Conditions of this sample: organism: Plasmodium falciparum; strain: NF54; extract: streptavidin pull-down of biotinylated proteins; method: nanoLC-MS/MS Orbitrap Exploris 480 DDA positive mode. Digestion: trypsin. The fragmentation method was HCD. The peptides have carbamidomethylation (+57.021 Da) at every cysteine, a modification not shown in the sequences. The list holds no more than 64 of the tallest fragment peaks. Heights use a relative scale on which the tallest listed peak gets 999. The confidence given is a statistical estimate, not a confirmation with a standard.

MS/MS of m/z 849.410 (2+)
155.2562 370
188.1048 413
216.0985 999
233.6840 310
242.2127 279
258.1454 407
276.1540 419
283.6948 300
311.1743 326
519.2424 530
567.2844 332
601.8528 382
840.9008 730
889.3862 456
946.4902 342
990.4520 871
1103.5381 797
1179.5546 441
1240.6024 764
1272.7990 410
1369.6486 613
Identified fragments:
* 276.1540 = y2
* 519.2424 = y4
* 889.3862 = y7
* 990.4520 = y8
* 1103.5381 = y9
* 1240.6024 = y10
* 1369.6486 = y11
* 216.0985 = b2
* 1179.5546 = b10
* 258.1454 = y2-H2O
* 311.1743 = b3-H2O
* 188.1048 = a2
* 840.9008 = p-NH3²⁺
Sequences that fit:
* NTIEHLTNQQNEEK (prob. 99%)
Chemical formula: C69H112N22O28
Calculated monoisotopic mass: 1696.8016 Da
Intensity explained: 74%
Bond coverage: 8 of 13
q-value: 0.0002
Measured neutral mass: 1696.805 Da